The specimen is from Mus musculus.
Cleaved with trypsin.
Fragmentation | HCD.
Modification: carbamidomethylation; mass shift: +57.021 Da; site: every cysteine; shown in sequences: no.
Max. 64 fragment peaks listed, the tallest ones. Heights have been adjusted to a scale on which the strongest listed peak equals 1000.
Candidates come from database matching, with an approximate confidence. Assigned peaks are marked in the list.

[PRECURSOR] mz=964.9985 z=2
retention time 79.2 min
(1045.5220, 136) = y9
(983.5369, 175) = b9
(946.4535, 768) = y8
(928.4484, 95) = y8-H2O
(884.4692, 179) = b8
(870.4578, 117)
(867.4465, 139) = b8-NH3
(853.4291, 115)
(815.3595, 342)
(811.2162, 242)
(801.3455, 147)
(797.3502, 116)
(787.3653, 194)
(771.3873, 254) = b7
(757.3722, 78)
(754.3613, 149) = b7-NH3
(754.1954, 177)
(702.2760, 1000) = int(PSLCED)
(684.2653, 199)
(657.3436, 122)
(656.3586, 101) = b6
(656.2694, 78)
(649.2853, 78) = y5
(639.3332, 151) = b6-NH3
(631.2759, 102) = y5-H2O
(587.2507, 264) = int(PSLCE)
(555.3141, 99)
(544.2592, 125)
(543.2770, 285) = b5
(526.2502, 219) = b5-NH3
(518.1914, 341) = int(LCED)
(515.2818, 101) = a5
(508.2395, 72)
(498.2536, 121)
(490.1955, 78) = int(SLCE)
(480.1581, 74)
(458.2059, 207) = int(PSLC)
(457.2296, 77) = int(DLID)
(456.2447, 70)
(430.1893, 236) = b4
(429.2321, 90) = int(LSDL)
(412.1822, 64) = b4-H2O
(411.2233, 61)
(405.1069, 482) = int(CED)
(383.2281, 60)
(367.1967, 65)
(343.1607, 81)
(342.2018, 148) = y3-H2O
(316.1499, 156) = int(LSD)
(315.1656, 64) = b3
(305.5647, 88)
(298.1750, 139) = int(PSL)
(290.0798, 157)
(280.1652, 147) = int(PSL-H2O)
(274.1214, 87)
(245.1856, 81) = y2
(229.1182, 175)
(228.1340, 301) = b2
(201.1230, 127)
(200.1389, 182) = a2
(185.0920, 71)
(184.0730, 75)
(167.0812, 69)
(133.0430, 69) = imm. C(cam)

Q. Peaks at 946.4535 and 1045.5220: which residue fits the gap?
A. Gap: 99.0685 | Match: valine (V) | Residue mass: 99.0684

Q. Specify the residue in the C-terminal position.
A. That is leucine or isoleucine (L/I).

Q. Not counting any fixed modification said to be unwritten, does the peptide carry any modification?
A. No, none.

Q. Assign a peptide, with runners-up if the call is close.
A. NLSDLIDLVPSLCEDLL (secure, 99%)

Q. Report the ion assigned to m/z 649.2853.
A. What appears at m/z 649.2853 is y5, namely the last 5 residues (CEDLL), charge 1+.